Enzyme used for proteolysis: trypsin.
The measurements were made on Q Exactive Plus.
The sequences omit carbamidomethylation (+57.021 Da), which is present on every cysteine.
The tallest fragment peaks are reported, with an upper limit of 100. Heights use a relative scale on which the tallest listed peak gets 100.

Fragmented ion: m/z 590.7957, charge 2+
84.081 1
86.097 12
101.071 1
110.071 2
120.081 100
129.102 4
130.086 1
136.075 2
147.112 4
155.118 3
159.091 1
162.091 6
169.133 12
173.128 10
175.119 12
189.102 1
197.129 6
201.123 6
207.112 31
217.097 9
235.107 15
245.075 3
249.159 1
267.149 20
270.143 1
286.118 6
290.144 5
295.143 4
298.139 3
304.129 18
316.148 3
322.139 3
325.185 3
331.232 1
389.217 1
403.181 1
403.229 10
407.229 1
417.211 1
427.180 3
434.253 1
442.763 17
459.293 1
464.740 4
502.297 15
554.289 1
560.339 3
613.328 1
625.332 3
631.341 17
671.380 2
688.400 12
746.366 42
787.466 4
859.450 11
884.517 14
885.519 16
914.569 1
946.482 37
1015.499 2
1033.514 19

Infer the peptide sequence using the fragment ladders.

A precursor at m/z 590.7957 with charge 2+ means a neutral mass of 1179.577 Da.

Reading the y ions from the C-terminus, with water plus a proton (19.018) as the start:
y1 175.119: +156.101 = R
y2 290.144: +115.025 = D
y3 403.229: +113.085 = L/I
y4 502.297: +99.068 = V
y5 631.341: +129.044 = E
y6 746.366: +115.025 = D
y7 859.450: +113.084 = L/I
y8 946.482: +87.032 = S
y9 1033.514: +87.032 = S
The whole peptide (MH+) lies 147.07 above the last y ion, matching F

The b series is read from the N-terminus and starts from a proton (1.007):
b2 235.107: +234.100 = a mass that would fit A + Y, or F + S, or H + P
b3 322.139: +87.032 = S

It matches FSSLDEVIDR, which is 1179.577 Da by calculation. The steps do not tell L from I, so the letters chosen there are not shown by the ladders.

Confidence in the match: 0.99
Matched peaks: y1 (175.119), y2 (290.144), y3 (403.229), y4 (502.297), y5 (631.341), y6 (746.366), y7 (859.450), y8 (946.482), y9 (1033.514), b2 (235.107), b3 (322.139), y5-H2O (613.328), y8-H2O^2 (464.740), y9-H2O (1015.499), b2-H2O (217.097), b3-H2O (304.129), b4-H2O (417.211), a2 (207.112), SL-CO internal (173.128), SL internal (201.123), DE internal (245.075), SLD-H2O internal (298.139), SLD internal (316.148), SSLD internal (403.181), imm(L/I) (86.097), imm(F) (120.081)
Another precursor seems to contribute: FFPVQTQALK, 2+, precursor 589.83. Ions: y1 (147.112), b2 (295.143), y3 (331.232), y4 (459.293), y5 (560.339), y6 (688.400), y7 (787.466), y8 (884.517)